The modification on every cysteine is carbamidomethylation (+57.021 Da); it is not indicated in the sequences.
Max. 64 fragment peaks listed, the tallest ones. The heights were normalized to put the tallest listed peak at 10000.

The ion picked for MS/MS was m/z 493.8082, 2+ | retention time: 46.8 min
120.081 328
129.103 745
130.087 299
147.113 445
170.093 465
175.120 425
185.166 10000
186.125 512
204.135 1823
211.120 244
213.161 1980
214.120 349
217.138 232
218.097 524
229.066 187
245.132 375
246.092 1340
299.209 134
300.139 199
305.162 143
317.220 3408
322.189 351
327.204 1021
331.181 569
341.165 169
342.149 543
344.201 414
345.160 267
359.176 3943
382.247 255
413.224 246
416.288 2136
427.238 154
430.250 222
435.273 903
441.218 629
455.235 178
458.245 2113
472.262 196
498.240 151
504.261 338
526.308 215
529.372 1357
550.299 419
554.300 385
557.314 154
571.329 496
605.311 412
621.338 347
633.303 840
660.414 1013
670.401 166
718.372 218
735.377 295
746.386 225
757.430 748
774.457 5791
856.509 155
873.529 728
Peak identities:
y(1) +K: 147.113
y(2) +G: 204.135
y(3) +L: 317.220
y(4) +V: 416.288
y(5) +L: 529.372
y(6) +M: 660.414
y(7) +N: 774.457
y(8) +V: 873.529
b(2) +LV: 213.161
b(3) +N: 327.204
b(4) +M: 458.245
b(5) +L: 571.329
b(6) +V: 670.401
y(1)-18: 129.103
y(1)-17: 130.087
y(2)-18: 186.125
y(7)-17: 757.430
b(4)-17: 441.218
b(5)-17: 554.300
a(2): 185.166
a(3): 299.209
a(4): 430.250
internal VN: 214.120
internal ML-28: 217.138
internal NM-28: 218.097
internal ML: 245.132
internal NM: 246.092
internal MLV: 344.201
internal VNM: 345.160
internal NML: 359.176
Possible peptides:
- LVNMLVLGK (0.99)
Mods: none; Calculated monoisotopic mass: 985.5994 Da; Error: +2.5 ppm; Share of listed intensity explained: 82%; Bonds covered: 8 of 8; Protein's organism: Homo sapiens; Precursor neutral mass: 985.602 Da; Order not fixed by the main ion series: none

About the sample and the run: Species: Homo sapiens. Fragment ions were generated by HCD.